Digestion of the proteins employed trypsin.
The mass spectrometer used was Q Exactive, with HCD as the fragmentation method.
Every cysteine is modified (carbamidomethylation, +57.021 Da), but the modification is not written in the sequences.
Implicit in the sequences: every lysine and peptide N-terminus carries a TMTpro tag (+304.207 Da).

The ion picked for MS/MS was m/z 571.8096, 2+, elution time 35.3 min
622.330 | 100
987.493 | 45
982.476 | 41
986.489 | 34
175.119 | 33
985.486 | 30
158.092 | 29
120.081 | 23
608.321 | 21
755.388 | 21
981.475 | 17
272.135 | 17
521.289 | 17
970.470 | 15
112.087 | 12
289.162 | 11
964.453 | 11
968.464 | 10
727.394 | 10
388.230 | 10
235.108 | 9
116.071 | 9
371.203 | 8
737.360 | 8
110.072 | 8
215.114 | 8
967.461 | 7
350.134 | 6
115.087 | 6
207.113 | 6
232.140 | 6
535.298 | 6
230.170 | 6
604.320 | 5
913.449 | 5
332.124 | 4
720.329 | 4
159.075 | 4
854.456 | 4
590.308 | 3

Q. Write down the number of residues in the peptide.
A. 8 residues long.

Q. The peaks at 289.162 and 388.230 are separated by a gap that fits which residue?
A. Taking the difference yields 99.068, in agreement with valine (V), residue mass 99.068.

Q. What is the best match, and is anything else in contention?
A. TDSFVGGR
How sure: 99%

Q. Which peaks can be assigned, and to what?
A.
  112.087 Imm-R-NH3
  120.081 Imm-F
  158.092 y1-NH3
  175.119 y1
  207.113 int SF-CO
  215.114 y2-NH3
  232.140 y2
  235.108 int SF
  272.135 y3-NH3
  289.162 y3
  332.124 int DSF-H2O
  350.134 int DSF
  371.203 y4-NH3
  388.230 y4
  521.289 b2
  535.298 y5
  590.308 b3-H2O
  604.320 y6-H2O
  608.321 b3
  622.330 y6
  720.329 y7-NH3
  727.394 a4
  737.360 y7
  755.388 b4
  854.456 b5

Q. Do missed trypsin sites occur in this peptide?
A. Missed sites: 0.

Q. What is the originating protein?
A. Succinate-semialdehyde dehydrogenase, mitochondrial (ALDH5A1, P51649), residues 61 to 68.